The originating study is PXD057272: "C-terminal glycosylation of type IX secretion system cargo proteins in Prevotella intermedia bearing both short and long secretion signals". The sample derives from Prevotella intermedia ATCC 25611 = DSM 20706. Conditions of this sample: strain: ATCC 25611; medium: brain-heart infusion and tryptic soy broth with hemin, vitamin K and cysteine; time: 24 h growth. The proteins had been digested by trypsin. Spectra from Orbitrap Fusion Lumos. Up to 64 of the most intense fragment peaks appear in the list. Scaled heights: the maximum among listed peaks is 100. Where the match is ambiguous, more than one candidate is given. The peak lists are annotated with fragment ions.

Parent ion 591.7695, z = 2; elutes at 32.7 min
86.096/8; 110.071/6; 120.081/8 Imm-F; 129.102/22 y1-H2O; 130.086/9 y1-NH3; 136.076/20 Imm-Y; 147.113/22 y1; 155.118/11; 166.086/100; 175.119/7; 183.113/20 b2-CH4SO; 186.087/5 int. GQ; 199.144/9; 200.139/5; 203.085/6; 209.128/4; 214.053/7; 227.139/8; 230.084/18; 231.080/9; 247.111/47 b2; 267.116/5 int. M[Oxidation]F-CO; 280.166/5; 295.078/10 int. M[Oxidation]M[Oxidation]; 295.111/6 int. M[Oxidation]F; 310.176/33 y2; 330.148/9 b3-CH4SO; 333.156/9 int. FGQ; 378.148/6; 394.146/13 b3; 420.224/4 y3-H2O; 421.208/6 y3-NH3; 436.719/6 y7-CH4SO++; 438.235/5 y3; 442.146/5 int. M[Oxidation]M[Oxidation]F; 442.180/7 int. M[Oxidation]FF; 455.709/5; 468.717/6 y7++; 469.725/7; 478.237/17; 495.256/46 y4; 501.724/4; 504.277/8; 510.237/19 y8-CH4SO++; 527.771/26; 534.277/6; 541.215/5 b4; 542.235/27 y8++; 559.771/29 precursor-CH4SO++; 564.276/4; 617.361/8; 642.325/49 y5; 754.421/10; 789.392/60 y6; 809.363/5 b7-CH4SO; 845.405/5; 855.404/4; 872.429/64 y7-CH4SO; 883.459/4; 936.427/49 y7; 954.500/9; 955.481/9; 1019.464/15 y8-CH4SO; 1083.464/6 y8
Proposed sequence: VM[Oxidation]M[Oxidation]FFGQYK
Confidence: 0.99
Formula: C55H79N11O14S2 | Calculated mass: 1181.5249 Da | Mass error: -0.4 ppm | Share of listed intensity explained: 66% | Bond coverage: 8 of 8 | Residues whose order the peaks leave open: none